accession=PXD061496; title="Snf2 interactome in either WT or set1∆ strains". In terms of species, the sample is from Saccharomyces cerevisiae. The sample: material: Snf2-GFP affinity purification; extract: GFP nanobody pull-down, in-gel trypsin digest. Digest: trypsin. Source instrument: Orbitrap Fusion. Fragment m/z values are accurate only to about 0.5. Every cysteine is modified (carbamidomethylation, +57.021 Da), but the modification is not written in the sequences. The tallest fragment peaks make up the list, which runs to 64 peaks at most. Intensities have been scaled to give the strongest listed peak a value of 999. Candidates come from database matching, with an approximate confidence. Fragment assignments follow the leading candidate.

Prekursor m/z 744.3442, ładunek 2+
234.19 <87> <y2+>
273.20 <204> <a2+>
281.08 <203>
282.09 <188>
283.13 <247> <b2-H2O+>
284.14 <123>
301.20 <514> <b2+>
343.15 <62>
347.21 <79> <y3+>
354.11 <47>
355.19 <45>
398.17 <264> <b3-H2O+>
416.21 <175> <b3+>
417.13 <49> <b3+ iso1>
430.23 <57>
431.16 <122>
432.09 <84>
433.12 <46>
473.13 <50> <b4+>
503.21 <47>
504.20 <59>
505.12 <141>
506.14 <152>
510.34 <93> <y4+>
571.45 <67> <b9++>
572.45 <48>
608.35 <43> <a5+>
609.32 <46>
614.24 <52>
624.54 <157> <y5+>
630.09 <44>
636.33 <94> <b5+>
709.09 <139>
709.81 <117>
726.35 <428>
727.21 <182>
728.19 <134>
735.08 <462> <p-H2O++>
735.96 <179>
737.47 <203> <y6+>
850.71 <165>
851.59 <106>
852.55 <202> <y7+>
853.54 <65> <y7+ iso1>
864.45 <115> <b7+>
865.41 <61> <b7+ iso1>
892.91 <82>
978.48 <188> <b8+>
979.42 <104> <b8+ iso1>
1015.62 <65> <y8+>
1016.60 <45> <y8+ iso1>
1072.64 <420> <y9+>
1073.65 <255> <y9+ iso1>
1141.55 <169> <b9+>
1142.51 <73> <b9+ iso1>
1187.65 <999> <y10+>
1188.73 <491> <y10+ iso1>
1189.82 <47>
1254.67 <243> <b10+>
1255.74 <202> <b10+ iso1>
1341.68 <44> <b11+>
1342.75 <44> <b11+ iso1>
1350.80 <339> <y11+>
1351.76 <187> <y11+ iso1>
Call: HYN[Deamidated]GYDINYISK [confident]
Modifications: deamidation on N3 | Elemental formula: C68H94N16O22 | Calculated mass: 1486.6729 Da | Bonds covered: 11 of 11 | Source protein: SWI/SNF chromatin-remodeling complex subunit SWI1 (SWI1, P09547) | Protein positions: 673-684 | Order taken from the database: none